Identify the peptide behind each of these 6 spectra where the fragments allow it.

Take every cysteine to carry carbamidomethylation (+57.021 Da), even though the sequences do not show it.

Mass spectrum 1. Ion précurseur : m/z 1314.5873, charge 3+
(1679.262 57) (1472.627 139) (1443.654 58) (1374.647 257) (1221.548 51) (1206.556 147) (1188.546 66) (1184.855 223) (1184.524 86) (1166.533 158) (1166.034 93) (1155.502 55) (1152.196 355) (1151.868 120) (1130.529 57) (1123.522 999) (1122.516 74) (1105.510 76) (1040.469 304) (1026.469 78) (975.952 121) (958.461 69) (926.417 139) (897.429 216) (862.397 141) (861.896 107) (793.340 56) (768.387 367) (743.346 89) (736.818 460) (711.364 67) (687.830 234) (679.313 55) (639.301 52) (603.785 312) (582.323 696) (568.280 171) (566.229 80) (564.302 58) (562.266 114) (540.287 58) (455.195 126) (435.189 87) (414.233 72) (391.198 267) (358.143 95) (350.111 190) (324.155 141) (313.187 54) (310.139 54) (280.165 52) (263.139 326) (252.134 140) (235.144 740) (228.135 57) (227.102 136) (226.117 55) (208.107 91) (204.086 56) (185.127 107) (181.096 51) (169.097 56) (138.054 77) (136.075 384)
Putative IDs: not identified

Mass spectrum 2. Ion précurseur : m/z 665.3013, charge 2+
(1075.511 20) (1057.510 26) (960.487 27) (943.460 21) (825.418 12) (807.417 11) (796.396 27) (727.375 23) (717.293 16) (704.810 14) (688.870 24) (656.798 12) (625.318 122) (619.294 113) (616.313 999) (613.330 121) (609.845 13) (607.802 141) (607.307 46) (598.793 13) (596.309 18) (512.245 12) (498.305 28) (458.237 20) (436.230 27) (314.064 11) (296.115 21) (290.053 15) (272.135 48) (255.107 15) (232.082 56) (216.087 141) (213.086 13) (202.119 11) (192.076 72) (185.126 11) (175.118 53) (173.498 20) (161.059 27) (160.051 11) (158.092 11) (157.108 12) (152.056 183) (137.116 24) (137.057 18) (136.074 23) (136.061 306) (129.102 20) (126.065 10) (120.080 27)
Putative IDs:
* RDLIDNS[+79.9663]FNR (0.99)
Formula: C52H85N18O21P
Mass error: +0.5 ppm
Ion assignments:
120.080 → immonium F
157.108 → y1-H2O
158.092 → y1-NH3
175.118 → y1
255.107 → b2-NH3
272.135 → b2
436.230 → y3
498.305 → b4
596.309 → b5-NH3
613.330 → b5
616.313 → precursor-H3PO4^2+
619.294 → y5-H3PO4
656.798 → precursor-NH3^2+
727.375 → b6
796.396 → b7-H3PO4
943.460 → b8-H3PO4
960.487 → y8-H3PO4
1057.510 → b9-H3PO4
1075.511 → y9-H3PO4

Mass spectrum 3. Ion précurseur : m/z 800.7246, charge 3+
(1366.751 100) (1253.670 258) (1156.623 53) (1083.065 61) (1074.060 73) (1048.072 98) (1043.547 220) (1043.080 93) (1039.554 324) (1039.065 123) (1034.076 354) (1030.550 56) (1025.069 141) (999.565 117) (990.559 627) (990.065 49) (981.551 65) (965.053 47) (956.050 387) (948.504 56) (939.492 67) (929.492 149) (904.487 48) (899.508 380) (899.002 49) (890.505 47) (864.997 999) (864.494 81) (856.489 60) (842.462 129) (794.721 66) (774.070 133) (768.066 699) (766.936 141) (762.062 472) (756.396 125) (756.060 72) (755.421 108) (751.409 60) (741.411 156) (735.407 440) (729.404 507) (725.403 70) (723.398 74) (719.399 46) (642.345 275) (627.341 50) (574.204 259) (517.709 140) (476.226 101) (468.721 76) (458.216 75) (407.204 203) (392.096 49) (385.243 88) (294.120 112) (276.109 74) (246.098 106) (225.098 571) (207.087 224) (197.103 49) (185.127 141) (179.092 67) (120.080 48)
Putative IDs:
* HSS[+79.9663]IS[+79.9663]PVR[+10.0083]LPLNSSLGAELSR[+10.0083] (0.95)
Formula: C83[13C]12H164N22[15N]8O37P2
Mass error: +0.2 ppm
Ion assignments:
185.127 → y1
197.103 → a2
207.087 → b2-H2O
225.098 → b2
294.120 → b3-H3PO4
385.243 → y3
392.096 → b3
407.204 → b4-H3PO4
468.721 → b8-H3PO4^2+
517.709 → b8^2+
574.204 → b5-H3PO4
627.341 → y12^2+
642.345 → y6
755.421 → y7
766.936 → y14^2+
768.066 → precursor-H3PO4^3+
794.721 → precursor-H2O^3+
842.462 → y8
856.489 → y16-NH3^2+
864.997 → y16^2+
899.508 → y17-H3PO4^2+
929.492 → y9
939.492 → y17-H2O^2+
948.504 → y17^2+
956.050 → y18-H3PO4^2+
1039.554 → y19-H3PO4^2+
1083.065 → y20-H3PO4^2+
1156.623 → y11
1253.670 → y12
1366.751 → y13

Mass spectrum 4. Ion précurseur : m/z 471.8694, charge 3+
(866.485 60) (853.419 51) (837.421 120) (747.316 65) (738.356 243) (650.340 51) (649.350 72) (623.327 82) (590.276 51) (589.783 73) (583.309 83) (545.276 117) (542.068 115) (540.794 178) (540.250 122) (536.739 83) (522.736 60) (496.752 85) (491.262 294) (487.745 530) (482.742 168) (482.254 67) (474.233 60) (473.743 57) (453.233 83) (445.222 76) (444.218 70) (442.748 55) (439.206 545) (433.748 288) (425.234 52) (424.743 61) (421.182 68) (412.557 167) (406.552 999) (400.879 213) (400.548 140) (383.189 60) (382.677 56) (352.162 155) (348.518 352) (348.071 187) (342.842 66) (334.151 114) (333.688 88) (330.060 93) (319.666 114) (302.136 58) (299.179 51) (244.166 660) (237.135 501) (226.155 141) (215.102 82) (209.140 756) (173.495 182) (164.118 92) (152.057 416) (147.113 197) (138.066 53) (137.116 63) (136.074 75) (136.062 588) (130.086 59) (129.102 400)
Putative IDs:
* HVDSLS[+79.9663]QRS[+79.9663]PK (0.90)
* HVDS[+79.9663]LSQRS[+79.9663]PK (0.05)
Localization is not certain.
Formula: C52H90N18O24P2
Mass error: +0.9 ppm
Ion assignments (top candidate):
129.102 → y1-H2O
130.086 → y1-NH3
147.113 → y1
209.140 → a2
226.155 → y2-H2O
237.135 → b2
244.166 → y2
299.179 → y5-H3PO4^2+
302.136 → internal VDS
334.151 → b3-H2O
352.162 → b3
382.677 → y6-H3PO4^2+
421.182 → b4-H2O
453.233 → b8-H3PO4^2+
540.250 → y9-H3PO4^2+
589.783 → y10-H3PO4^2+
590.276 → y10-H3PO4^2+ M+1

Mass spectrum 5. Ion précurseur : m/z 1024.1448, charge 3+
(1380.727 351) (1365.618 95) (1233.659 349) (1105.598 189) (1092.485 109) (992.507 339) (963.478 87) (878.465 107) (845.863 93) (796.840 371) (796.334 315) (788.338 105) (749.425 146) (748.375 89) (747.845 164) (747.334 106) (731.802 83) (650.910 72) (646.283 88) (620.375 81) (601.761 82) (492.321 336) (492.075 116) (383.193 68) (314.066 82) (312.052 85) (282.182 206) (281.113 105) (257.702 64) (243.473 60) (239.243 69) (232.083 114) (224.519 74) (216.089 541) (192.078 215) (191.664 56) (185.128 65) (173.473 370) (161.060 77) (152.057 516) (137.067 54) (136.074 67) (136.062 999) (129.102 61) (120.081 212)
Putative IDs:
* VR[+10.0083]HFS[+79.9663]QSEETGNEVFGALNEEQPLPR[+10.0083] (0.45)
* VR[+10.0083]HFSQS[+79.9663]EETGNEVFGALNEEQPLPR[+10.0083] (0.45)
* VR[+10.0083]HFSQSEET[+79.9663]GNEVFGALNEEQPLPR[+10.0083] (0.05)
Localization is not certain.
Ion assignments (top candidate):
120.081 → immonium F
185.128 → y1
282.182 → y2
492.321 → y4
620.375 → y5
646.283 → b10^2+
731.802 → b12^2+
747.334 → b13-H3PO4^2+
747.845 → b13-H3PO4^2+ M+1
749.425 → y6
796.334 → b13^2+
796.840 → b13^2+ M+1
845.863 → b14^2+
878.465 → y7
963.478 → b8-H3PO4
992.507 → y8
1105.598 → y9
1233.659 → y11
1380.727 → y12

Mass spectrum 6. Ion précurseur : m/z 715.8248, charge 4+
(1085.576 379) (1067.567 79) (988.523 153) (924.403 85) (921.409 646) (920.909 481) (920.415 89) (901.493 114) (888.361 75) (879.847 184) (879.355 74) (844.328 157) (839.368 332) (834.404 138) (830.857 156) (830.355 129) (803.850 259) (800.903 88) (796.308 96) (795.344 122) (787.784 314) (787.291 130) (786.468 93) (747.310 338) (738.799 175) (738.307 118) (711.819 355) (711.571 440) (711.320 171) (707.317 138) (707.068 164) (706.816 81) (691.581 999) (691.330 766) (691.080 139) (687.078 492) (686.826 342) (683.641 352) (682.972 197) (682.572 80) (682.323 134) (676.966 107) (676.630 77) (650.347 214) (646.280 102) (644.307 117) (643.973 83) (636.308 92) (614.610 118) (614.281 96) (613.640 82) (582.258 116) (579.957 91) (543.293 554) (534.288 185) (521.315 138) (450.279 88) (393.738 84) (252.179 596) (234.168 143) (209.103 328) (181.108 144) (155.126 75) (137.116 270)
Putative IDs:
* QR[+10.0083]GS[+79.9663]ETGSETHESDLAPSDK[+8.0142]EAPTPK[+8.0142] (0.45)
* QR[+10.0083]GSETGS[+79.9663]ETHESDLAPSDK[+8.0142]EAPTPK[+8.0142] (0.30)
* QR[+10.0083]GSET[+79.9663]GSETHESDLAPSDK[+8.0142]EAPTPK[+8.0142] (0.15)
Localization is not certain.
Ion assignments (top candidate):
137.116 → y1-H2O
155.126 → y1
234.168 → y2-H2O
252.179 → y2
393.738 → y7^2+
450.279 → y4
521.315 → y5
543.293 → y10^2+
579.957 → y16^3+
613.640 → y17^3+
636.308 → internal PSDK[+8.0142]EA
646.280 → b12-H3PO4^2+
691.330 → precursor-H3PO4^4+
691.581 → precursor-H3PO4^4+ M+1
711.320 → precursor-H2O^4+
711.571 → precursor-NH3^4+
711.819 → precursor-NH3^4+ M+1
747.310 → b14-H3PO4^2+
786.468 → y7
787.291 → b14-H2O^2+
787.784 → b14-NH3^2+
800.903 → y15^2+
803.850 → b15-H3PO4^2+
839.368 → b16-H3PO4^2+
844.328 → b15-NH3^2+
879.355 → b16-H2O^2+
879.847 → b16-NH3^2+
888.361 → b16^2+
901.493 → y8
924.403 → b9-H3PO4
988.523 → y9
1067.567 → y10-H2O
1085.576 → y10

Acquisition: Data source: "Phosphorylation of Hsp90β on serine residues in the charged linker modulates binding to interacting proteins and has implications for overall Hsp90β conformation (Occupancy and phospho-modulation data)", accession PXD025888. The sample under study is from Homo sapiens. Analysis was carried out on Orbitrap Fusion.